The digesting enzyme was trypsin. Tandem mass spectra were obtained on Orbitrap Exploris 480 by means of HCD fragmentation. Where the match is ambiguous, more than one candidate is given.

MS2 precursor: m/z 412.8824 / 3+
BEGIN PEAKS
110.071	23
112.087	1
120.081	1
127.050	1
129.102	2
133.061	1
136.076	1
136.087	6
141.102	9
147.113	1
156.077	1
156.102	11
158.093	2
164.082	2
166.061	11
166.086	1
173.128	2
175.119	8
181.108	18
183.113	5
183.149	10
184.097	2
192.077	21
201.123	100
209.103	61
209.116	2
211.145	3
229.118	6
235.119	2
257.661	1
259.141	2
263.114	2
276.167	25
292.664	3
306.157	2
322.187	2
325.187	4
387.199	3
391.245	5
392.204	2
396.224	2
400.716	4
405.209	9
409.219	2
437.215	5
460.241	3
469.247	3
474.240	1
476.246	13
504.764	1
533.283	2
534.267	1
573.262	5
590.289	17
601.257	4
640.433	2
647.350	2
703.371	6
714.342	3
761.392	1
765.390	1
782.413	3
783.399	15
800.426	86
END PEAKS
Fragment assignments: immonium H 110.071, immonium R-NH3 112.087, y1-NH3 158.093, y1 175.119, int. AH-CO 181.108, int. PI-CO 183.149, a2 201.123, int. AH 209.103, int. PI 211.145, b2 229.118, int. HP 235.119, y2-NH3 259.141, y2 276.167, int. AHP 306.157, int. IAH 322.187, int. PIN 325.187, y3-H2O 387.199, y7-NH3++ 392.204, int. PINA 396.224, y7++ 400.716, y3 405.209, a4 409.219, b4 437.215, y8-H2O++ 460.241, y8++ 469.247, y4 476.246, y9++ 504.764, b5 534.267, y5-NH3 573.262, y5 590.289, b6 647.350, y6 703.371, b7 761.392, y7-H2O 782.413, y7-NH3 783.399, y7 800.426
Candidate peptides: {"DIAHPINAETR": 0.99}
PTMs: none
Calculated monoisotopic mass: 1235.6258 Da
Error: -0.4 ppm
Share of listed intensity explained: 81%
Backbone bonds with an ion: 9 of 10
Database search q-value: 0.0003
Measured neutral mass: 1235.625 Da
Order taken from the database: D1-I2